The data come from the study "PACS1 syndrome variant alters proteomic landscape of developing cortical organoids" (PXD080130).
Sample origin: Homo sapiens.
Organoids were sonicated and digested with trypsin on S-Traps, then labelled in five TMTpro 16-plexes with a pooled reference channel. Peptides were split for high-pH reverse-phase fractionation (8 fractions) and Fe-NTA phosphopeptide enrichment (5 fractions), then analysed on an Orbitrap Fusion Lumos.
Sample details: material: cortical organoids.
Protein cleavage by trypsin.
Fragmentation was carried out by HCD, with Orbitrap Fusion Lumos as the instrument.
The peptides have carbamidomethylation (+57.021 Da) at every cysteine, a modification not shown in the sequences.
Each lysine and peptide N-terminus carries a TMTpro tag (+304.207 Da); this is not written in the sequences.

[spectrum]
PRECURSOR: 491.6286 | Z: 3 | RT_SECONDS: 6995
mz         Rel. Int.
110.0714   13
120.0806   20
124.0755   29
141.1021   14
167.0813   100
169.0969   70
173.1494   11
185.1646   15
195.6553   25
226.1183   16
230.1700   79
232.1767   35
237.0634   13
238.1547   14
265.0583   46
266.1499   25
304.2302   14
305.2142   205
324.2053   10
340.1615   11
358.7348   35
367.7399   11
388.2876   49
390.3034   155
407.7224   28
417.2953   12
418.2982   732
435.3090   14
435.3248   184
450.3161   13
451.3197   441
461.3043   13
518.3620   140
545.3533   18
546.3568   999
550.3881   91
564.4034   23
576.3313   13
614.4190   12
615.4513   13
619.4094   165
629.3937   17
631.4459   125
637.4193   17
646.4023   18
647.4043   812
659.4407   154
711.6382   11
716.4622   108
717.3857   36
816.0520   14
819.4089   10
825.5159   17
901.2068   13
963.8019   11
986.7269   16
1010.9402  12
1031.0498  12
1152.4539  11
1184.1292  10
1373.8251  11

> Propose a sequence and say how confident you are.
LQIPS(ph)VK (confidence 99%)

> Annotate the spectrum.
237.0634 (int PS(ph)-CO); 265.0583 (int PS(ph)); 305.2142 (whole tag); 358.7348 (y4-H3PO4++); 390.3034 (a1); 407.7224 (y4++); 418.2982 (b1); 451.3197 (y1); 518.3620 (a2); 546.3568 (b2); 550.3881 (y2); 619.4094 (y3-H3PO4); 631.4459 (a3); 659.4407 (b3); 716.4622 (y4-H3PO4); 717.3857 (y3); 825.5159 (b5-H3PO4)

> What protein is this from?
UPF0606 protein KIAA1549 (KIAA1549, Q9HCM3), residues 1345 to 1351.

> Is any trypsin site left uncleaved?
Missed sites: 0.

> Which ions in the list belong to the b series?
b1, b2 and b3.

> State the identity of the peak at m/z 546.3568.
Peak m/z 546.3568 -> b2: the first 2 residues (LQ), charge 1+.